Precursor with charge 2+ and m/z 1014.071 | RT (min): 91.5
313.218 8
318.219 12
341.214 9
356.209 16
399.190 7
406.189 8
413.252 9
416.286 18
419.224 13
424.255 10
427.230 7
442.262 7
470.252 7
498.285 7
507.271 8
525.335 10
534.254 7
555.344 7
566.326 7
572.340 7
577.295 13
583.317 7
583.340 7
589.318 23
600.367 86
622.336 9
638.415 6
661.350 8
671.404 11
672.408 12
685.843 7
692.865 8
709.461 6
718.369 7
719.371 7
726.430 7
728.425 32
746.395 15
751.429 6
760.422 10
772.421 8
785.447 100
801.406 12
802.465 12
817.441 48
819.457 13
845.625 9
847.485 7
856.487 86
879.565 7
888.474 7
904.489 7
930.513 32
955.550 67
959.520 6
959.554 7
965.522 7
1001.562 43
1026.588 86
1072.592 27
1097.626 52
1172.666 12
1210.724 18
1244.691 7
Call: LVQIEYALAAVAGGAPSVGIK, high, 99%
Theoretical neutral mass: 2026.1463 Da
Bond coverage: 13 of 20
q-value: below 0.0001
Measured neutral mass: 2026.127 Da
Residues whose order the peaks leave open: L1-Q3, I4-E5, P16-S17, V18-K21
Fragment matches:
416.286 y4
600.367 y6
671.404 y7
728.425 y8
785.447 y9
856.487 y10
955.550 y11
1026.588 y12
1097.626 y13
341.214 b3
583.340 b5
746.395 b6
817.441 b7
930.513 b8
1001.562 b9
1072.592 b10
313.218 a3
555.344 a5
419.224 YALA internal
534.254 QIEY internal

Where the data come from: The sample under study is from Bos taurus. Digestion enzyme: trypsin. Spectrometer: timsTOF Pro.